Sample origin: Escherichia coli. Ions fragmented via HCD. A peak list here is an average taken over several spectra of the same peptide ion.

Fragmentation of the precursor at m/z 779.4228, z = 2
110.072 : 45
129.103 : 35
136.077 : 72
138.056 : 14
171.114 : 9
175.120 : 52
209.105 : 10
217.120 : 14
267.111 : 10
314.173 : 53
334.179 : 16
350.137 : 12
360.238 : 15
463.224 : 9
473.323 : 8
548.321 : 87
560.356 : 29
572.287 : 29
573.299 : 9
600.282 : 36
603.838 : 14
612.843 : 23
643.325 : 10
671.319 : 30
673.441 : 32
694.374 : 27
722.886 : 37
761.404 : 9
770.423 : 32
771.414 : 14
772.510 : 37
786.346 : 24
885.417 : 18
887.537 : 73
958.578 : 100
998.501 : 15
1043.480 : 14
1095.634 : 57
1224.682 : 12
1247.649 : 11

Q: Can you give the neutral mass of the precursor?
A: 1556.831 Da, found by subtracting 1.00728 from the m/z and multiplying the difference by 2.

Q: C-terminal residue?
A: Arginine, i.e. R.

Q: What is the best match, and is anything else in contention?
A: LGYEHADVLSLGKR
Match probability: 99%
Also possible: none found

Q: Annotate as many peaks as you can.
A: y1 = 175.120, y3 = 360.238, y4 = 473.323, y5 = 560.356, y6 = 673.441, y7 = 772.510, y8 = 887.537, y9 = 958.578, y10 = 1095.634, y10^2+ = 548.321, y11 = 1224.682, y11^2+ = 612.843, y12^2+ = 694.374, y13^2+ = 722.886, b2 = 171.114, b3 = 334.179, b4 = 463.224, b5 = 600.282, b6 = 671.319, b7 = 786.346, b8 = 885.417, b9 = 998.501, y11-H2O^2+ = 603.838, a5 = 572.287, a6 = 643.325, p-H2O^2+ = 770.423, int. HA = 209.105, int. EH = 267.111, int. GYE = 350.137, imm. H = 110.072, imm. Y = 136.077, a5 isotope = 573.299

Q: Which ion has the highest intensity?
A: m/z 958.578 = y9; the last 9 residues (ADVLSLGKR), charge 1+.

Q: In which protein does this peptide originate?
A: Acetyltransferase YpeA (ypeA, P76539), residues 121 to 134.

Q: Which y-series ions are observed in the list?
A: y1, y3, y4, y5, y6, y7, y8, y9, y10, y11, y12 and y13.